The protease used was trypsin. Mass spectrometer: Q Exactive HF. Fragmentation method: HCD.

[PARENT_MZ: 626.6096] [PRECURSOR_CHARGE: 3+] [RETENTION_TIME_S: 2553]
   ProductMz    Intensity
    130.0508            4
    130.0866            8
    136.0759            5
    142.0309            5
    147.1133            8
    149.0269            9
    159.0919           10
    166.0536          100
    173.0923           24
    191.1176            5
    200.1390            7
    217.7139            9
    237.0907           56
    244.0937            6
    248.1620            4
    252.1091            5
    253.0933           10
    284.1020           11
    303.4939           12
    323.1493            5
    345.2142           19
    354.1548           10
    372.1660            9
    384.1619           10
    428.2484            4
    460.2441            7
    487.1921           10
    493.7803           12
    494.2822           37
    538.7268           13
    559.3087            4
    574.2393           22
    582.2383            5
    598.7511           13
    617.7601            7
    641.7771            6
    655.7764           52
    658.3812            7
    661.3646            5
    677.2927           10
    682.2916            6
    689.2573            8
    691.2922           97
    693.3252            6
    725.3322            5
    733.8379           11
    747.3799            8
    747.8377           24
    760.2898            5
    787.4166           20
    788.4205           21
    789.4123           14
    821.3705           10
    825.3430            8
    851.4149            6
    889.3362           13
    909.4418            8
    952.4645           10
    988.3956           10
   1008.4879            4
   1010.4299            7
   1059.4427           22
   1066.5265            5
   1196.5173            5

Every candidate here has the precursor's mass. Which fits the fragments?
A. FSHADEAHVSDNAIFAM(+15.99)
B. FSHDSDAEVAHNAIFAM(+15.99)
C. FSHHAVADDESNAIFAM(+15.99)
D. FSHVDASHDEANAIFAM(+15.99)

Chosen: B (FSHDSDAEVAHNAIFAM(+15.99)). The matched b and y ions number 10 for A, 16 for B, 10 for C and 10 for D.

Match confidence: very high, 99%
Labelled peaks:
ion	m/z
y1	166.05
y2	237.09
y3	384.16
b3	372.17
b4	487.19
b6	689.26
b7	760.29
b8	889.34
b9	988.40
b10	1059.44
b11	1196.52
b11(2+)	598.75
b12(2+)	655.78
b13(2+)	691.29
b14(2+)	747.84
b15(2+)	821.37
y2-CH4SO	173.09
b3-H2O	354.15
b13-H2O(2+)	682.29
internal HN	252.11
internal HD	253.09
internal AHN	323.15